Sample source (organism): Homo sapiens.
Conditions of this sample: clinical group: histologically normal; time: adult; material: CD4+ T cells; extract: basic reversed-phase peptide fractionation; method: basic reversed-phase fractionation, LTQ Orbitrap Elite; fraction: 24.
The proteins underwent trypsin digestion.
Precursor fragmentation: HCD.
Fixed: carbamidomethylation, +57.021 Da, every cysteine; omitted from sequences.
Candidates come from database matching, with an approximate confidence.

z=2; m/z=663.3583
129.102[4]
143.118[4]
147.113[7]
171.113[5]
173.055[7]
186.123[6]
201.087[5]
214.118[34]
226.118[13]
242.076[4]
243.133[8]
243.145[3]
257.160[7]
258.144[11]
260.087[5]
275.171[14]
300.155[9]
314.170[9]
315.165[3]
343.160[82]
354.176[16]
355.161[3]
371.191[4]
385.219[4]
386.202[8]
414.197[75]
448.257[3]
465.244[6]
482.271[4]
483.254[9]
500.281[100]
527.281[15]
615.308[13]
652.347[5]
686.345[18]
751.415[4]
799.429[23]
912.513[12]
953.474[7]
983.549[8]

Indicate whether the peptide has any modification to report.
Yes. Mods: carbamylation on the N-terminus.

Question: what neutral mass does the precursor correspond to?
(m/z − 1.00728) × 2 = 1324.702 Da.

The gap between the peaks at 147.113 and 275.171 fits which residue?
A gap of 128.058 fits glutamine (Q), residue mass 128.059.

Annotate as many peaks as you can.
- y1, 147.113
- y2, 275.171
- y4, 500.281
- y5, 615.308
- y6, 686.345
- y7, 799.429
- y8, 912.513
- y9, 983.549
- b2, 214.118
- b3, 343.160
- b4, 414.197
- b5, 527.281
- y1-H2O, 129.102
- y2-H2O, 257.160
- y2-NH3, 258.144
- y3-H2O, 385.219
- y3-NH3, 386.202
- y4-H2O, 482.271
- y4-NH3, 483.254
- a2, 186.123
- a3, 315.165
- internal EA, 201.087
- internal PQ, 226.118
- internal LE, 243.133
- internal LAD, 300.155
- internal LEA, 314.170
- internal PQQ, 354.176

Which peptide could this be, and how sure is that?
[Carbamyl]-GLEALLADPQQK
Est. probability: 99%
Other contenders: none in contention

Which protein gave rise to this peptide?
Nucleolar protein 11 (NOL11, Q9H8H0), residues 131 to 142.

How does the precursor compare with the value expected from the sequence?
Error in ppm: +2.5 (calculated m/z 663.3566).